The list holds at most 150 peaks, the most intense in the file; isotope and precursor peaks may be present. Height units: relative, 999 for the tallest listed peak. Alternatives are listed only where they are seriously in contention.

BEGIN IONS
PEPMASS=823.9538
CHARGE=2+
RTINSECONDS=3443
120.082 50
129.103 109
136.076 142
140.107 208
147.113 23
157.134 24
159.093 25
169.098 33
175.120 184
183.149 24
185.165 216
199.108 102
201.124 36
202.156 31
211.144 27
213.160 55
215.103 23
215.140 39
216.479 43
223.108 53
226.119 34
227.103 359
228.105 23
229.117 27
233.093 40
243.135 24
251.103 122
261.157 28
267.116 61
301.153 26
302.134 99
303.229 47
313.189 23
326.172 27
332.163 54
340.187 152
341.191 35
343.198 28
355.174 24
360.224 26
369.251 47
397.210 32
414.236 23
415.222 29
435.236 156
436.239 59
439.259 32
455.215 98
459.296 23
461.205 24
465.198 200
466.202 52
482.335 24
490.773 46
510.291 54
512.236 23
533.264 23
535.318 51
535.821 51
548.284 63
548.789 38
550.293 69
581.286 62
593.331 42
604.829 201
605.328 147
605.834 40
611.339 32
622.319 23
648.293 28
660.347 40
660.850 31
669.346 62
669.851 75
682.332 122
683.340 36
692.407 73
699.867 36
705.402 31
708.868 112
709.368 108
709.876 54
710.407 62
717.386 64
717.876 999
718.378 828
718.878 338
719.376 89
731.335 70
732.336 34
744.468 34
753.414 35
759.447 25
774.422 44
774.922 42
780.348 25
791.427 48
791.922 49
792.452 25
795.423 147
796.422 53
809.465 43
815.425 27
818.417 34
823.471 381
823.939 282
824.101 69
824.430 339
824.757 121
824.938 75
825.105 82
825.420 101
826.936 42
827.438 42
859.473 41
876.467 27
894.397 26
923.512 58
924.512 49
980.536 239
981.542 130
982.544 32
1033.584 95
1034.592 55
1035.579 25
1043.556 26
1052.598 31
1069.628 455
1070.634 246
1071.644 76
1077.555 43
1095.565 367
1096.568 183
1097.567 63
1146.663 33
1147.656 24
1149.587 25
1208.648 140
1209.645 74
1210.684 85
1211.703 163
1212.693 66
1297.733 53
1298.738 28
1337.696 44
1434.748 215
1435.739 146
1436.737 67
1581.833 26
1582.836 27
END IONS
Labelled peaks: 129.103 = y1-H2O, 136.076 = Y immonium, 147.113 = y1, 223.108 = a2, 233.093 = b2-H2O, 251.103 = b2, 261.157 = y2, 332.163 = b3-H2O, 343.198 = y3-NH3, 360.224 = y3, 459.296 = y4, 465.198 = b4, 466.202 = b4 isotope, 535.318 = y9++, 535.821 = y9++ isotope, 744.468 = y6, 1052.598 = y9-NH3, 1069.628 = y9, 1070.634 = y9 isotope, 1071.644 = y9 2nd isotope, 1297.733 = y11, 1298.738 = y11 isotope
Call: YSVDIPLDK[Propionyl]TVVNK (good, 90%)
Cleavages seen: 9 of 13
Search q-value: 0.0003
Protein match: Large ribosomal subunit protein eL27 (RPL27, P61353)

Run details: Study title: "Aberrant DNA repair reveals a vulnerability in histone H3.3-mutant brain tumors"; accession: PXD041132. The analysed material came from Homo sapiens. Recorded for this sample: strain: U2OS; material: cells (histone gel bands from total extract). Enzyme used for proteolysis: trypsin. Instrument: Q Exactive HF (fragmentation by HCD).